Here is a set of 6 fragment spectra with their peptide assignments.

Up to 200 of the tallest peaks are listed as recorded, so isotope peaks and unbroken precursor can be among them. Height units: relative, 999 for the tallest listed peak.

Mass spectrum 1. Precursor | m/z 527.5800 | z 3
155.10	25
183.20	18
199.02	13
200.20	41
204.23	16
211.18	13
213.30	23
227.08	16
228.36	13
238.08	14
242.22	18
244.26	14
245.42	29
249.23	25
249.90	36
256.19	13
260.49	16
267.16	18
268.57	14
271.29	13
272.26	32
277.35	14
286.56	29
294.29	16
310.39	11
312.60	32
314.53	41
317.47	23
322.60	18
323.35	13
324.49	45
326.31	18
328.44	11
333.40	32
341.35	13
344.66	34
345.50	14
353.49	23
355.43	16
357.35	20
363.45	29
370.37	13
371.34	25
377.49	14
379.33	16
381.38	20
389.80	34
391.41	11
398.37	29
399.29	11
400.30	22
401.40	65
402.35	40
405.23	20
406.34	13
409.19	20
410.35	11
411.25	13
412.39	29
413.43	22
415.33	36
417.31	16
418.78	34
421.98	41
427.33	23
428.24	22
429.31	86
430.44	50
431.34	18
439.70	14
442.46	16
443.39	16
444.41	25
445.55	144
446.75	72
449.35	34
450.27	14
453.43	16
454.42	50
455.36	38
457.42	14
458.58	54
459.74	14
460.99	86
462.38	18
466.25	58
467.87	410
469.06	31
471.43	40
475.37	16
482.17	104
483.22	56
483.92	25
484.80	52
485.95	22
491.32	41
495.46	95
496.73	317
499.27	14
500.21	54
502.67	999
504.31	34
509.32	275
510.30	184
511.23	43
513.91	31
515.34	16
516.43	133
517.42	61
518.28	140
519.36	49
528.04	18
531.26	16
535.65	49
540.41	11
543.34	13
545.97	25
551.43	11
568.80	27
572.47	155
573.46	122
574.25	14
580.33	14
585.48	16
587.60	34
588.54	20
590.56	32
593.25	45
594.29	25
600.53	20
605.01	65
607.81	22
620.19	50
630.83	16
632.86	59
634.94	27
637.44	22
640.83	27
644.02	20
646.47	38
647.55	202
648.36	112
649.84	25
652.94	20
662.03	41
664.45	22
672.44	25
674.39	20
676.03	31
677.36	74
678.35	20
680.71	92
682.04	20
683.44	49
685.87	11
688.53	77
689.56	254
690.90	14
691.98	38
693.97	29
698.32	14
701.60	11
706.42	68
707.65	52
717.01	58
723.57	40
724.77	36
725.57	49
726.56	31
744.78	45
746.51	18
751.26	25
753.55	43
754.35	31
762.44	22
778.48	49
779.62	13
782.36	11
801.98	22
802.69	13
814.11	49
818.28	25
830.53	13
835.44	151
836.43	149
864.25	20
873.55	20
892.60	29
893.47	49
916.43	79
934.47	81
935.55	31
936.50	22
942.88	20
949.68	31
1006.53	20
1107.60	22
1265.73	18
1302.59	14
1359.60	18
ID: EENFADEVMAQIKG
How sure: very strong, 99%
Mods: none
Mass error: -0.4 ppm
Order not shown by the fragments: E1-D6, Q11-I12, K13-G14
Peak labels: y4 (445.55), y5 (516.43), y6 (647.55), b6 (706.42), b7 (835.44), b8 (934.47), b8^2 (467.87), b12^2 (689.56), y4-18 (427.33), y8-18^2 (429.31), y5 iso1 (517.42), y6 iso1 (648.36), b8 iso1 (935.55)

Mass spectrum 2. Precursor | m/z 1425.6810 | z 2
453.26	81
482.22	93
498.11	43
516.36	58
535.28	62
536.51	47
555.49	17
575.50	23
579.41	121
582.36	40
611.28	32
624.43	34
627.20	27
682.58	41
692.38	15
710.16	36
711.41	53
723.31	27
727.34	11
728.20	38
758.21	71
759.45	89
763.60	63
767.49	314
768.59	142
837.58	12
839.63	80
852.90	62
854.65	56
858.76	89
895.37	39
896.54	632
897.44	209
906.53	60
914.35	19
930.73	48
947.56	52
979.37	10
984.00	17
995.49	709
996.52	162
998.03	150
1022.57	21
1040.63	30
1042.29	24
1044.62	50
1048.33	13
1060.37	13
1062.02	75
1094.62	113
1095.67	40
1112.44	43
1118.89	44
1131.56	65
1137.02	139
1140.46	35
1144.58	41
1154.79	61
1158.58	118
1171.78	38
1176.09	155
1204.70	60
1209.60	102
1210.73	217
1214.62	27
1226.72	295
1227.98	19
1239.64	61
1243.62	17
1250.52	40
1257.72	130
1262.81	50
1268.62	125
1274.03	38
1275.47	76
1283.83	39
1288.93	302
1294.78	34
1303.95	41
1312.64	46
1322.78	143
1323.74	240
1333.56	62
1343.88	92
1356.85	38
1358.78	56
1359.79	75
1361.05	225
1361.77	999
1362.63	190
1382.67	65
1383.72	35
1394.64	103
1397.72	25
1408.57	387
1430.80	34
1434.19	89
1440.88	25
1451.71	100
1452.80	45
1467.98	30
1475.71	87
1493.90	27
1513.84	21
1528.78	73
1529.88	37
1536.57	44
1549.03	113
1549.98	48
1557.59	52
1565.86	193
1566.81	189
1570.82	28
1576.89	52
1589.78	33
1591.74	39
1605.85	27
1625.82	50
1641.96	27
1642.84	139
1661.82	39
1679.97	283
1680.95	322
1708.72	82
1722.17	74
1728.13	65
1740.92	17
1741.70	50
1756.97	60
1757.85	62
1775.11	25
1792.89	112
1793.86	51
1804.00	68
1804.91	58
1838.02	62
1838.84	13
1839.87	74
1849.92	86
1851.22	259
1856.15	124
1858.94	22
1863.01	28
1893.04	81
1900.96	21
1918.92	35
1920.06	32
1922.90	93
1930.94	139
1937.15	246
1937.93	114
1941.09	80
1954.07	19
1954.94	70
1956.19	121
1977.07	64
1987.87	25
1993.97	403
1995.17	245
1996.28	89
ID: EGVITVEEGSGLNNELDVVEGMQFER
How sure: very strong, 99%
Mods: none
Mass error: +3.0 ppm
Order not shown by the fragments: E1-I4, V6-E8, G9-S10, G21-M22, Q23-R26
Peak labels: y4 (579.41), y6 (767.49), y7 (896.54), y8 (995.49), y9 (1094.62), y10 (1209.60), y11 (1322.78), y12 (1451.71), y13 (1565.86), y14 (1679.97), y15 (1792.89), y16 (1849.92), y18 (1993.97), y21^2 (1176.09), y22^2 (1226.72), b12 (1171.78), b15 (1528.78), b16 (1641.96), b17 (1756.97), b18 (1856.15), b19 (1954.94), y14-18 (1661.82), y17-18 (1918.92), y18-17 (1977.07), b5-18 (482.22), b8-18 (839.63), b11-18 (1040.63), b13-17 (1268.62), b14-17 (1382.67), b18-18 (1838.02), a13 (1257.72), y17 or b19-18 (1937.15), y6 iso1 (768.59), y7 iso1 (897.44), y8 iso1 (996.52), y9 iso1 (1095.67), b14-17 iso1 (1383.72), y12 iso1 (1452.80), b15 iso1 (1529.88), y13 iso1 (1566.81), y14 iso1 (1680.95), b17 iso1 (1757.85), y15 iso1 (1793.86)

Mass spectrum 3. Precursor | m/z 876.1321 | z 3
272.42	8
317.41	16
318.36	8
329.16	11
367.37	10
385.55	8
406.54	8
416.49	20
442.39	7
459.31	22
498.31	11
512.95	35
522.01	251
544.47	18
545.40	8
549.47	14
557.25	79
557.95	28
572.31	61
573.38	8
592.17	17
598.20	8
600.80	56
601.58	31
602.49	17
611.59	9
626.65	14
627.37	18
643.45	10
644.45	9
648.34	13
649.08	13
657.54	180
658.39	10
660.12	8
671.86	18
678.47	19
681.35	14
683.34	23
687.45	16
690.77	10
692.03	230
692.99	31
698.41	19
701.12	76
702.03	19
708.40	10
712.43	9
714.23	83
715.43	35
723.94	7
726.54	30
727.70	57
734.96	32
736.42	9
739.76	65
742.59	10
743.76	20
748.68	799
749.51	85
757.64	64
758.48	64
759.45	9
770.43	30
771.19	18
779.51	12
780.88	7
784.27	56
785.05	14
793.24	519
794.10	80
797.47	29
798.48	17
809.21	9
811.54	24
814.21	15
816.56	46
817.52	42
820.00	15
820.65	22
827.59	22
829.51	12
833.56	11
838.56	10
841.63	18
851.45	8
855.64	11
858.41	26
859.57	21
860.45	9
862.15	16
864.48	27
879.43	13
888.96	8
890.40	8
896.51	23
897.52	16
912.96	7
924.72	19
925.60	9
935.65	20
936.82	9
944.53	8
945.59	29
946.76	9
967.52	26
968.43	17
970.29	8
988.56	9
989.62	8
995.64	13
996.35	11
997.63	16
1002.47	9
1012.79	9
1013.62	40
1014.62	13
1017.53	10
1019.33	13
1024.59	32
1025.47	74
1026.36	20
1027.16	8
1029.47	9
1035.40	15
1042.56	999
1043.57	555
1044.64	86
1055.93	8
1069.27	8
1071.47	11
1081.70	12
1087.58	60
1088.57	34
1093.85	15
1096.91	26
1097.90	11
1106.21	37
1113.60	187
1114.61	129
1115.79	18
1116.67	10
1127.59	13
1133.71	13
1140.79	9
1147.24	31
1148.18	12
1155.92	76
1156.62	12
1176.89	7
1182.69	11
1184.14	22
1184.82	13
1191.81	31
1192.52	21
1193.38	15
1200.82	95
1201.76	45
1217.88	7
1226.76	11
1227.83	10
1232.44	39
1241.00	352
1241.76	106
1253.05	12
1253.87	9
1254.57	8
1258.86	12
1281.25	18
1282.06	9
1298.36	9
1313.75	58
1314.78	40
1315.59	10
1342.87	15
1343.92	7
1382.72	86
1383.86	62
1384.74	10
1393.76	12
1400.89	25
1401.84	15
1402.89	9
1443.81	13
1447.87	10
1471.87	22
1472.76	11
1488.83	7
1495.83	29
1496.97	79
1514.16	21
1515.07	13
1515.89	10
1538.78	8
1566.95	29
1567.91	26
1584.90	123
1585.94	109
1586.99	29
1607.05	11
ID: IETDIDATEVILSLAPETNGQVAVK
How sure: very strong, 99%
Mods: none
Mass error: -0.2 ppm
Order not shown by the fragments: I1-D4, D6-V10, L12-S13, T18-N19, G20-Q21, V22-V24
Peak labels: y8 (816.56), y9 (945.59), y10 (1042.56), y10^2 (522.01), y11 (1113.60), y14^2 (714.23), y15^2 (770.43), b4 (459.31), b5 (572.31), b10 (1087.58), b11 (1200.82), b13 (1400.89), b13^2 (701.12), b14^2 (757.64), b15 (1584.90), b15^2 (793.24), b19^2 (1013.62), b21^2 (1106.21), b24^2 (1241.00), y10-18 (1024.59), b13-18 (1382.72), b13-18^2 (692.03), b14-18 (1495.83), b14-18^2 (748.68), y13^2 or b12^2 (657.54), b5 iso1 (573.38), y9 iso1 (946.76), y10 iso1 (1043.57), b10 iso1 (1088.57), y11 iso1 (1114.61), b11 iso1 (1201.76), b13-18 iso1 (1383.86), b13 iso1 (1401.84), b15 iso1 (1585.94)

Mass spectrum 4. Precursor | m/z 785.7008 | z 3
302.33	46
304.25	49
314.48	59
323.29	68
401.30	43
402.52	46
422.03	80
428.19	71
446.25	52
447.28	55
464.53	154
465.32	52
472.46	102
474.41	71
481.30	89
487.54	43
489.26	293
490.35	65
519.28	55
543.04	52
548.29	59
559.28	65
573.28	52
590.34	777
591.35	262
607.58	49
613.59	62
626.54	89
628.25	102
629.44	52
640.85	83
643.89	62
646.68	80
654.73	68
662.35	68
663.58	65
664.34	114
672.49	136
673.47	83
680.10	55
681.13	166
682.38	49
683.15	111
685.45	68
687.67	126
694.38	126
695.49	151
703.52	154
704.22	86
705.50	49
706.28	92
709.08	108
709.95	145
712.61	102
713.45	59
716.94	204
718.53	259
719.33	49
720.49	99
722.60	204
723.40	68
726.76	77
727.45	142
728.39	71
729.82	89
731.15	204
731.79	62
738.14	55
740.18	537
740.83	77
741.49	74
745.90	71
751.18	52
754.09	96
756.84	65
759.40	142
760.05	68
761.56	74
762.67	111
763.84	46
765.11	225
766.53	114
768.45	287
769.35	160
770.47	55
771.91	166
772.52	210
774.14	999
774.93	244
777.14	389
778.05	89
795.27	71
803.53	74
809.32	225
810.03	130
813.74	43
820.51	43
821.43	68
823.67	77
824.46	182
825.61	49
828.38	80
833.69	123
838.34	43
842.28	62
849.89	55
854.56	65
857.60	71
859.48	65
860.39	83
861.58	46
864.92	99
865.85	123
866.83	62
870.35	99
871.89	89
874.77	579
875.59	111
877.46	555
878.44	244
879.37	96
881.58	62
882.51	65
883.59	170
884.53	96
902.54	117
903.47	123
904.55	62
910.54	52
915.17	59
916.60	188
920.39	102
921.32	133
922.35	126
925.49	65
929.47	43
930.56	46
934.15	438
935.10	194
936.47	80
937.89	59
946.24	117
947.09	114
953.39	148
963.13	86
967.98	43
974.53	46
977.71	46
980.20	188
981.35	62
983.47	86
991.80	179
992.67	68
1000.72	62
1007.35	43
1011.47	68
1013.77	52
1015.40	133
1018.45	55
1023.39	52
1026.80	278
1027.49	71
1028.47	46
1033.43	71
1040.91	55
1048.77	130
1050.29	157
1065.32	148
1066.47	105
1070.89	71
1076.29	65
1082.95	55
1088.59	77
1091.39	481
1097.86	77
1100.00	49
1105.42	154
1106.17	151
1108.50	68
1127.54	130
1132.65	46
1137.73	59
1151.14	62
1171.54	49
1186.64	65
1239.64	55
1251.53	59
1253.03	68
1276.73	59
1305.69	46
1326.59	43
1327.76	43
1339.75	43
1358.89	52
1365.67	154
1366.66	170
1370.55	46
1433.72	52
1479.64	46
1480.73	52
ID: SATGFNQDVGSWDISSLTNAER
How sure: very strong, 99%
Mods: none
Mass error: +1.3 ppm
Order not shown by the fragments: S1-T3, G4-Q7, G10-S11, N19-A20
Peak labels: y2 (304.25), y4 (489.26), y5 (590.34), y6 (703.52), y8 (877.46), y10 (1105.42), y11^2 (646.68), y13^2 (718.53), y19^2 (1048.77), b7 (706.28), b8 (821.43), b9 (920.39), b13 (1365.67), b14^2 (740.18), b17^2 (883.59), b18^2 (934.15), b20^2 (1026.80), b21^2 (1091.39), y8-17 (860.39), b17-18^2 (874.77), y4 iso1 (490.35), y5 iso1 (591.35), y8-17 iso1 (861.58), y8 iso1 (878.44)

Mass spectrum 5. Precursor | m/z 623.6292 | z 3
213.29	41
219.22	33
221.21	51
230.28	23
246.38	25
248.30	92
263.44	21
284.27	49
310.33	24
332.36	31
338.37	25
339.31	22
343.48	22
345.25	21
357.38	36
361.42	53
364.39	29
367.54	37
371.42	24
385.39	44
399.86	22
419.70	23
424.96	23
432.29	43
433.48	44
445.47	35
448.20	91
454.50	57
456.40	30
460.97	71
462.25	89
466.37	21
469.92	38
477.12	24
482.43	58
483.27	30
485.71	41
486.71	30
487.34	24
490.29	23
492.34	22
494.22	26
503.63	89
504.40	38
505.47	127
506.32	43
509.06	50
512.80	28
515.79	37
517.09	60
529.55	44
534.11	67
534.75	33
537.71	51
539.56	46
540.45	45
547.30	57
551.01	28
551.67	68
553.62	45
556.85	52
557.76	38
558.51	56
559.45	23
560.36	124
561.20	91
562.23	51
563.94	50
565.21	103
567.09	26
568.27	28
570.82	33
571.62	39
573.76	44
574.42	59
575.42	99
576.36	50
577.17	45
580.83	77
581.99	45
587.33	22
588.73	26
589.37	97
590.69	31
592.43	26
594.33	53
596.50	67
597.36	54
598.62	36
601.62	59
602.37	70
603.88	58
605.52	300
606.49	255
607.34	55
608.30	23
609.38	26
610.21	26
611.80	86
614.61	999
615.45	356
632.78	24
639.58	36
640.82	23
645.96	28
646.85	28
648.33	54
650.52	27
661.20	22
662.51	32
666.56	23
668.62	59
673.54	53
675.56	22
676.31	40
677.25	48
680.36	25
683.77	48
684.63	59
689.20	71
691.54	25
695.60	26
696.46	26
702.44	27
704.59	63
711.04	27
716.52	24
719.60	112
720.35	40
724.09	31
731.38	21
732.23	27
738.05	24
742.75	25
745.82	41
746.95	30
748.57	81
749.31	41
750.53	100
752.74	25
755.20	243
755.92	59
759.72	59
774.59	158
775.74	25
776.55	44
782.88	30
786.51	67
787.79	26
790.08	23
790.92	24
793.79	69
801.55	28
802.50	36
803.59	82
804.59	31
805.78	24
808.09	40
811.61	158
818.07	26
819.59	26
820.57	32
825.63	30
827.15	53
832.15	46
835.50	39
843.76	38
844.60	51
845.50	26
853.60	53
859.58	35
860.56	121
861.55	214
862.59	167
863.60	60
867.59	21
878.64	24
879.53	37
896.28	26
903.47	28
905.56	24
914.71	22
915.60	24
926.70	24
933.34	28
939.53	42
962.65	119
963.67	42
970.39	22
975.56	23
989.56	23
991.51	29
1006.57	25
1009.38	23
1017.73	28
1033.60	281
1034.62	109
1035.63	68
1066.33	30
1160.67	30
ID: M[+15.9949]ASGVITDM[+15.9949]AGNDAAAITK
How sure: strong, 90%
Mods: oxidation on M1 and oxidation on M9
Mass error: +0.1 ppm
Order not shown by the fragments: S3-V5, T7-A10, N12-D13, T18-K19
Peak labels: y2 (248.30), y6 (574.42), y8 (803.59), y9 (860.56), y18^2 (861.55), b2 (219.22), b5 (462.25), b6 (575.42), b10^2 (505.47), b15^2 (719.60), b16^2 (755.20), b17^2 (811.61), b6 iso1 (576.36), y8 iso1 (804.59)

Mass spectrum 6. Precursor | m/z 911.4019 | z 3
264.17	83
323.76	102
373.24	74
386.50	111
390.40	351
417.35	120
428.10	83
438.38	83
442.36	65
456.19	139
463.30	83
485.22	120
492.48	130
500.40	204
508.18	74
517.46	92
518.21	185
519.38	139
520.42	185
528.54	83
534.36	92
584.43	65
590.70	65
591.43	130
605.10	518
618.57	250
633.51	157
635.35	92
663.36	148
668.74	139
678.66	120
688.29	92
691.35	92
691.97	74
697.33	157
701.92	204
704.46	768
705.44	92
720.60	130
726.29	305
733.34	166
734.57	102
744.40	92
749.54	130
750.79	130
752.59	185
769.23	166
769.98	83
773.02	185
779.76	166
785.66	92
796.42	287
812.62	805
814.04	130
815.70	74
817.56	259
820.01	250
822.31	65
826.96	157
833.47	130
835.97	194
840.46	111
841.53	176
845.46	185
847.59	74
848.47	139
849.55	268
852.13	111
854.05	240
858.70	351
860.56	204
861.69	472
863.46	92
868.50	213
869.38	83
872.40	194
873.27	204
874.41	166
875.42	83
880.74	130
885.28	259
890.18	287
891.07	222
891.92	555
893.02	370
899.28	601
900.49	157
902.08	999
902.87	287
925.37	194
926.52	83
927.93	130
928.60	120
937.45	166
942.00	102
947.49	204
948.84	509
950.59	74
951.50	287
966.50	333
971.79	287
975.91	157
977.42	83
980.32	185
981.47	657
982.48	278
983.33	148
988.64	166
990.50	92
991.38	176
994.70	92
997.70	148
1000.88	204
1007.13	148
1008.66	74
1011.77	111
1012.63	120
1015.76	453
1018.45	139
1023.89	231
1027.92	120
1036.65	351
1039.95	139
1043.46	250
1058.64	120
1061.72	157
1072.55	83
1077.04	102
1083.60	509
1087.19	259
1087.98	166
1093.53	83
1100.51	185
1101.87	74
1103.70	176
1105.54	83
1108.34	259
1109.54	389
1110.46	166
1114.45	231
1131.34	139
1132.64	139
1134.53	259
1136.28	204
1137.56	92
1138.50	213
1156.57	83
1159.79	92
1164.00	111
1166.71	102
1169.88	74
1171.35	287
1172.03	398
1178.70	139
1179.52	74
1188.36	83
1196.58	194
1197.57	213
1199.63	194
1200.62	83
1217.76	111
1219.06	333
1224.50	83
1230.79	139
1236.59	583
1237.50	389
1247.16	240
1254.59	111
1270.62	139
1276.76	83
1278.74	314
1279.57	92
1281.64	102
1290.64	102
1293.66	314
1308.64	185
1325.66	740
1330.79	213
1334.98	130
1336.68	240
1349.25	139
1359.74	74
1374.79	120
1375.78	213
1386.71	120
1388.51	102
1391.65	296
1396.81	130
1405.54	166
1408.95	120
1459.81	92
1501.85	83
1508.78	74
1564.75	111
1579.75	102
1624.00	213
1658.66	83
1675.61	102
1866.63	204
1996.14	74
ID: M[+15.9949]NTEYNAQDIEAQVQNYWQENK
How sure: very strong, 99%
Mods: oxidation on M1
Mass error: +0.7 ppm
Order not shown by the fragments: M1-A7, Q8-D9, N16-Y17, E20-K22
Peak labels: y3 (390.40), y4 (518.21), y5 (704.46), y7 (981.47), y8 (1109.54), y9^2 (605.10), y10 (1336.68), b7 (840.46), b9 (1083.60), b10 (1196.58), b11 (1325.66), b11^2 (663.36), b12 (1396.81), b14^2 (812.62), b18^2 (1108.34), b19^2 (1172.03), y3-17 (373.24), b7-18 (822.31), b8-18 (950.59), b8-17 (951.50), y12^2 or b6 (769.23), y5 iso1 (705.44), y8 iso1 (1110.46)

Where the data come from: The study's record names Bathymodiolus thermophilus and Bathymodiolus azoricus. Experimental condition: material: gill tissue. Proteins were proteolysed with trypsin. Expect fragment mass errors of up to 0.5 m/z.